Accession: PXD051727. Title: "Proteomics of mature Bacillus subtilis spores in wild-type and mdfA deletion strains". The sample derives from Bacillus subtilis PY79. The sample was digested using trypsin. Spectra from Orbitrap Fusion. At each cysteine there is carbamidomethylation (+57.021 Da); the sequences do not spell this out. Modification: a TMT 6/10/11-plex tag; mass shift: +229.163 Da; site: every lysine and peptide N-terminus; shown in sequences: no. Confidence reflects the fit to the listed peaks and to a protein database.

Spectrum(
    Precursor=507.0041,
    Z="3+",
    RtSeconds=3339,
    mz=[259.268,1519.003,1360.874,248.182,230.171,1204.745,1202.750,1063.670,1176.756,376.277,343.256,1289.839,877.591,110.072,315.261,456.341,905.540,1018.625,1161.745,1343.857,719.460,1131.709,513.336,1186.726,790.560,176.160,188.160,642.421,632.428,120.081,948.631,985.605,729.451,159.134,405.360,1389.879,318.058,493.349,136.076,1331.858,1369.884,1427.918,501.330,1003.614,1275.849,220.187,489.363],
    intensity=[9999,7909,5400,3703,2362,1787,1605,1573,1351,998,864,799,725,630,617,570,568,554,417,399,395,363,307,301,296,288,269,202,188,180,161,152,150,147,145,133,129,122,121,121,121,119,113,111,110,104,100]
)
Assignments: 230.171 [intact tag], 315.261 [a1], 343.256 [b1], 376.277 [y1], 456.341 [b2], 501.330 [precursor-17(3+)], 642.421 [b3], 729.451 [b4], 790.560 [y3], 877.591 [y4], 1063.670 [y5], 1176.756 [y6], 1519.003 [precursor]
First choice: LIWSGKK
Confidence in the match: almost certain, 99%
Mods: only the fixed ones
Theoretical neutral mass: 1517.9902 Da
Error: +0.2 ppm
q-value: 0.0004
Measured neutral mass: 1517.990 Da